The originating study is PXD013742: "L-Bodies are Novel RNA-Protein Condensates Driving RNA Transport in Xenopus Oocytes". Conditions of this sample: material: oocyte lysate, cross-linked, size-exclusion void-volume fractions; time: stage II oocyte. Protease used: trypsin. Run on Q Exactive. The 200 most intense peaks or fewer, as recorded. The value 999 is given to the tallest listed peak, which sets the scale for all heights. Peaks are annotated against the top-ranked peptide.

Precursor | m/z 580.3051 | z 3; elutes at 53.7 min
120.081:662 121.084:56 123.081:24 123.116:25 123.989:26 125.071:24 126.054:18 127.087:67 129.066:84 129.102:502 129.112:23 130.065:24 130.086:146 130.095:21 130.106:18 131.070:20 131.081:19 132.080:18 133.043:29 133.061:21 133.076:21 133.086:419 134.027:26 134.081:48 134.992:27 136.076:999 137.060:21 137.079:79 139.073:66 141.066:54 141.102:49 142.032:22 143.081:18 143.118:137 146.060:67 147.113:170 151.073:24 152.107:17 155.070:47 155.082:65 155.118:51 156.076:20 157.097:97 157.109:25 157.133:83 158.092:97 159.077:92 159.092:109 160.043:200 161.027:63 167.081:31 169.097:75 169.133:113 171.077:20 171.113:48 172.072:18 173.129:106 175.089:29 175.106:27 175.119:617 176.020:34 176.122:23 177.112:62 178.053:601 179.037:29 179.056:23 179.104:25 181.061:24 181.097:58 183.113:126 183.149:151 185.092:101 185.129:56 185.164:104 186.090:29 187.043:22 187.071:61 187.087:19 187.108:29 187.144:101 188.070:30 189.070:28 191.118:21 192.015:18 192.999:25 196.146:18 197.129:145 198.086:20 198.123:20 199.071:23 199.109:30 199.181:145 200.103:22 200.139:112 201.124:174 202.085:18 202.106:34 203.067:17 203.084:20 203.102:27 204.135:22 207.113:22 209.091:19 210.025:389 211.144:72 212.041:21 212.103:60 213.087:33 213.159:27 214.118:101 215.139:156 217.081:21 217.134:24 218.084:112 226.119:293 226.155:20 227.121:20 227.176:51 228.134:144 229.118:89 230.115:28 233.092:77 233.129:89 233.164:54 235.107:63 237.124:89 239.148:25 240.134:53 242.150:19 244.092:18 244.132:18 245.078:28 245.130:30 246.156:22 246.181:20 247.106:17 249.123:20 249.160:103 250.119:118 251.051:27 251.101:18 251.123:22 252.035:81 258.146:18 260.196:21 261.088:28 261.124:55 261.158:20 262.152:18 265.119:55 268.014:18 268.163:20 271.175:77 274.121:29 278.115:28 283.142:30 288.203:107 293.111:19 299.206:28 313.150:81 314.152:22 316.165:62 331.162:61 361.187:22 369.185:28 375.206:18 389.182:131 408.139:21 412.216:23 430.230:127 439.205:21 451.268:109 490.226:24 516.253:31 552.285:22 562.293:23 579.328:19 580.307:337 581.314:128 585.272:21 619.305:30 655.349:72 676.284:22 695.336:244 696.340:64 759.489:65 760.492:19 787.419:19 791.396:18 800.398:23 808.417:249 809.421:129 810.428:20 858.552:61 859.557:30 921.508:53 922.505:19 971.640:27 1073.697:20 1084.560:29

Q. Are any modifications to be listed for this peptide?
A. No.

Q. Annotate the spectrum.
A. [(129.112, "immonium R"), (136.076, "immonium Y"), (137.079, "immonium Y iso1"), (157.109, "y1-H2O"), (158.092, "y1-NH3"), (175.106, "a2"), (175.119, "y1"), (176.122, "y1 iso1"), (185.092, "b2-H2O"), (203.102, "b2"), (271.175, "y2-NH3"), (288.203, "y2"), (313.150, "b3-H2O"), (314.152, "b3-H2O iso1"), (331.162, "b3"), (389.182, "internal PQY"), (408.139, "internal DEY"), (412.216, "b4-H2O"), (430.230, "b4"), (451.268, "y3"), (562.293, "y4-H2O"), (580.307, "p³⁺"), (655.349, "b6"), (695.336, "y5"), (696.340, "y5 iso1"), (791.396, "y6-NH3"), (800.398, "b7-H2O"), (808.417, "y6"), (809.421, "y6 iso1"), (810.428, "y6 iso2"), (921.508, "y7"), (922.505, "y7 iso1"), (1084.560, "y8")]

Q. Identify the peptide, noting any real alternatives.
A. TTQVPQYILDEYIR [0.99]

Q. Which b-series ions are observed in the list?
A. b2, b3, b4 and b6.